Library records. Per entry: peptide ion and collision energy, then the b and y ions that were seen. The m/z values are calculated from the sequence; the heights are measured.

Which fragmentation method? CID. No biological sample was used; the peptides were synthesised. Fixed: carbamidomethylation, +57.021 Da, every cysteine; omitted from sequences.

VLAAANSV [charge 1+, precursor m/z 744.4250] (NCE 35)
213.160 1 b2
284.197 11 b3
319.161 5 y3
355.234 29 b4
390.198 15 y4
426.271 65 b5
461.235 44 y5
532.273 64 y6
540.314 79 b6
627.346 100 b7
645.357 8 y7

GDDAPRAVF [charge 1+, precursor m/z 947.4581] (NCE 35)
492.293 2 y4
589.346 8 y5
612.274 3 b6
660.383 100 y6
683.311 2 b7
775.410 71 y7
782.379 13 b8

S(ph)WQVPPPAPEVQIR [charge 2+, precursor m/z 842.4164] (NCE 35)
354.085 2 b2
455.261 8 y8++
482.144 23 b3
503.788 3 y9++
552.314 13 y10++
581.212 24 b4
601.848 2 y11++
741.425 6 y6
812.462 2 y7
909.515 2 y8
943.407 2 b8
1006.568 3 y9
1103.621 100 y10
1202.689 3 y11

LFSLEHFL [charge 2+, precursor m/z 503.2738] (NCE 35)
261.160 35 b2
279.170 7 y2
348.192 6 b3
364.192 3 b6++
373.198 2 y6++
416.229 5 y3
437.727 23 b7++
446.732 8 y7++
461.276 3 b4
545.272 7 y4
590.318 2 b5
658.356 6 y5
727.377 8 b6
745.388 100 y6
874.446 5 b7
892.456 6 y7